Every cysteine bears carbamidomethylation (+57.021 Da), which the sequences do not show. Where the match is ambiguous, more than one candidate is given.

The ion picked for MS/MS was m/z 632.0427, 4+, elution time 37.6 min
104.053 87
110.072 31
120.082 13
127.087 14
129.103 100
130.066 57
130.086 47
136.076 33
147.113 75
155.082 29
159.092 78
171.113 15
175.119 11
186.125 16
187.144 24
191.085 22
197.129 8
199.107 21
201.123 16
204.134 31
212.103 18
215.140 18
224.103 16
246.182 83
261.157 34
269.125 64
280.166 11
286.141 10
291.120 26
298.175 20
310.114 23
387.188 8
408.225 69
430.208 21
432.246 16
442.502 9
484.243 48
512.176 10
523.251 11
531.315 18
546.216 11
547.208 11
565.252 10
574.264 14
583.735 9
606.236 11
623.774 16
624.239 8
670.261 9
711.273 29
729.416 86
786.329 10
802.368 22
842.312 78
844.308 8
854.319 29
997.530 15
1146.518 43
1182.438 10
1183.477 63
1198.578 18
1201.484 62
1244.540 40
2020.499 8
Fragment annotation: 147.113 -> y1+, 246.182 -> y2+, 432.246 -> y4+, 531.315 -> y5+, 729.416 -> y7+, 997.530 -> y10+, 670.261 -> b6+, 842.312 -> b8+, 129.103 -> y1-H2O+, 130.086 -> y1-NH3+, 1182.438 -> b11-H2O+, 191.085 -> a2+, 269.125 -> int NPG, 280.166 -> int PTV-H2O, 286.141 -> int VAD, 298.175 -> int PTV, 310.114 -> int HGD, 387.188 -> int TVAD, 484.243 -> int PTVAD, 104.053 -> Imm-M, 110.072 -> Imm-H
Best candidate: MSENAHGDPCTLTNPGNPTVADVK (fairly confident, 90%)
Modifications: only the fixed ones
Elemental formula: C103H165N31O39S2
Error: +3.7 ppm
Share of listed intensity explained: 46%
Backbone bonds with an ion: 8 of 23
Observed mass: 2524.142 Da

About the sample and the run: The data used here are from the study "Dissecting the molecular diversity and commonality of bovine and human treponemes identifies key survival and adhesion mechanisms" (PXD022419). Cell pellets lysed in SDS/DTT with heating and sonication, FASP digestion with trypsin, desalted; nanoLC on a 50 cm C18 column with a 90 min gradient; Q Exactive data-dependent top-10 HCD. Experimental condition: material: cell pellet. Proteins were cut into peptides with trypsin. Which instrument? Q Exactive.